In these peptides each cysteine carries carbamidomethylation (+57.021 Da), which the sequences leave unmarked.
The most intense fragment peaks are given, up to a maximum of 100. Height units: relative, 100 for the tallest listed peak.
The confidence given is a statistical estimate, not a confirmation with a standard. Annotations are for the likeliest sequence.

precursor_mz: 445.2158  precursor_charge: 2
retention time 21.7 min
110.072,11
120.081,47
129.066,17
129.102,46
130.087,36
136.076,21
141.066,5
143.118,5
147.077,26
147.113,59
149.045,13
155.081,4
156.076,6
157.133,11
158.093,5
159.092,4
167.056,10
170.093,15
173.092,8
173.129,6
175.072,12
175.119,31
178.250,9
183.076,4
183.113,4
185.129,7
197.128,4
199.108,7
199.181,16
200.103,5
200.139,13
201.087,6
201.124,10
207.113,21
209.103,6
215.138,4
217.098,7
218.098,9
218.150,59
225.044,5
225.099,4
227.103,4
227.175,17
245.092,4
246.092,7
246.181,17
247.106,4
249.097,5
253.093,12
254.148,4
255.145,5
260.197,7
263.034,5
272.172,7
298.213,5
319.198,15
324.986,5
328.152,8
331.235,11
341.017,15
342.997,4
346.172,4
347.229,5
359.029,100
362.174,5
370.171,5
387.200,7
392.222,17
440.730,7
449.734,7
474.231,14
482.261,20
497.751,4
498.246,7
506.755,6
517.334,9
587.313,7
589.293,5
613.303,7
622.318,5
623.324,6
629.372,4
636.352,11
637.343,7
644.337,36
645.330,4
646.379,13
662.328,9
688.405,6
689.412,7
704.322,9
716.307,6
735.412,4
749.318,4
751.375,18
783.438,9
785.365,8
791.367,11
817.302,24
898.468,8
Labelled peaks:
175.119,y1
387.200,y3
474.231,y4
587.313,y5
644.337,y6
246.092,b2
158.093,y1-NH3
370.171,y3-NH3
218.098,a2
Best match: NMGLSPDR (0.90)
Intensity explained: 10%; Cleavages seen: 5 of 7; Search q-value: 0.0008; Order not fixed by the main ion series: N1-M2, P6-D7
Probably mixed in: SSFNDHEGTLVK, charge 3, m/z 445.22; its peaks: y1 147.113, b2 175.072, y2 246.181, y5 517.334, y6 646.379, y7 783.438, y8 898.468

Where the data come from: Biological source: Moorella thermoacetica ATCC 39073. Recorded for this sample: strain: ATCC 39073. Peptides were produced with trypsin as the protease. MS/MS on Orbitrap Fusion Lumos, fragmentation by HCD.